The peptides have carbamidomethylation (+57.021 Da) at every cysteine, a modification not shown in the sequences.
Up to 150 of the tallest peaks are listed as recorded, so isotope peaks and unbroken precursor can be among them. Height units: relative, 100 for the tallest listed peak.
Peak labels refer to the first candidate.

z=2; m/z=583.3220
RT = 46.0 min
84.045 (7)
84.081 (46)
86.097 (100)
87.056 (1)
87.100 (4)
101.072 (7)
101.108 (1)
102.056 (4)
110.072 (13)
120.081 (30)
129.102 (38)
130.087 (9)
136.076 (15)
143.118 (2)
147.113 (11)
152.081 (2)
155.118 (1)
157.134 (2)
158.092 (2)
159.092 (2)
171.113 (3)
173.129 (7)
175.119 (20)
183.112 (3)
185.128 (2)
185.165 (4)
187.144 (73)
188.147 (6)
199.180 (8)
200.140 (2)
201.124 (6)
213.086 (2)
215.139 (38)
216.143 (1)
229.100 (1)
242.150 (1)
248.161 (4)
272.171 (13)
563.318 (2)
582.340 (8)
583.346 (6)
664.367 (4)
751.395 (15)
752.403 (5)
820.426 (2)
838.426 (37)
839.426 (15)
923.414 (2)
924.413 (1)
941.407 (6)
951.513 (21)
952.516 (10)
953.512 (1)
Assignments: immonium L/I (86.10); immonium L/I M+1 (87.10); y1-NH3 (158.09); IS-CO internal (173.13); y1 (175.12); IS-H2O internal (183.11); a2 (187.14); a2 M+1 (188.15); IS internal (201.12); b2 (215.14); b2 M+1 (216.14); y5 (563.32); y6 (664.37); y7 (751.40); y7 M+1 (752.40); y8-H2O (820.43); y8 (838.43); y8 M+1 (839.43); y9 (951.51); y9 M+1 (952.52); y9 M+2 (953.51)
Assignment: TLISSTTSSLR
Confidence: 99%
Molecular formula: C48H88N14O19
Monoisotopic mass: 1164.6350 Da
Precursor mass error: -4.8 ppm
Bond coverage: 6 of 10

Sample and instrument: Origin (species): Arabidopsis thaliana. Recorded for this sample: strain: Col-0; material: roots; treatment: naphthyl acetic acid; dose: 5 µM; time: 3 days after treatment (17 days growth); medium: 0.3x Murashige and Skoog, 1% sucrose, liquid; extract: anti-GFP co-immunoprecipitation of crosslinked microsomes. Protease for the digest: trypsin. Mass spectrometer used: Q Exactive.